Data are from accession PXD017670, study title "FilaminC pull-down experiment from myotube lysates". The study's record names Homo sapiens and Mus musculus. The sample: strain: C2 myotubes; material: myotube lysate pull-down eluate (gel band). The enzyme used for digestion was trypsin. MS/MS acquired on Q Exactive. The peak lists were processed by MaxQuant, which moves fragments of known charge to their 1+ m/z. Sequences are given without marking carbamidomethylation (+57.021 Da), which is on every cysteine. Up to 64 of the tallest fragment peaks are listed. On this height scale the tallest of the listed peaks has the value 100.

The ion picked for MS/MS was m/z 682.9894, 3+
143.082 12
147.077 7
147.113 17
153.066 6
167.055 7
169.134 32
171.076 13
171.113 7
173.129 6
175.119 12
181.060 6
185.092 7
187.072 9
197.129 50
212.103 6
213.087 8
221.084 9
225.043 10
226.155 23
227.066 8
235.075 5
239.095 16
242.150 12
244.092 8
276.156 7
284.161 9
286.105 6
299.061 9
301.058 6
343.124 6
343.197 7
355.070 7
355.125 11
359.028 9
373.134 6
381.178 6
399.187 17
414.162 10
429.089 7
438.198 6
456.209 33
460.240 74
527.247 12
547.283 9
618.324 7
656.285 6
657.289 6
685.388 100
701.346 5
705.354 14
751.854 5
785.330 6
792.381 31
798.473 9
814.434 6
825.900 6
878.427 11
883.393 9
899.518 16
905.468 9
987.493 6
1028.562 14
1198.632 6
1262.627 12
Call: (+26)-LGSDGAEESM(ox)ETLPKPSEK
ID confidence: 90%
PTMs: an acetaldehyde adduct on the N-terminus and oxidation on M10 | Calculated mass: 2045.9463 Da | Mass error: +0.0 ppm | Intensity explained: 59% | Bonds covered: 14 of 18 | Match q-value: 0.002
Annotation:
147.11  y1
169.13  a2
185.09  PS internal
197.13  b2
226.16  PK internal
235.08  SM(ox) internal
244.09  DGA internal
276.16  y2
284.16  b3
343.20  y6^2
373.13  DGAE internal
381.18  b4-H2O
399.19  b4
438.20  b5-H2O
456.21  b5
460.24  y4
527.25  b6
656.29  b7
685.39  y6
751.85  y13-H2O^2
785.33  b8
798.47  y7
899.52  y8
1028.56  y9
1198.63  y11-CH4SO
1262.63  y11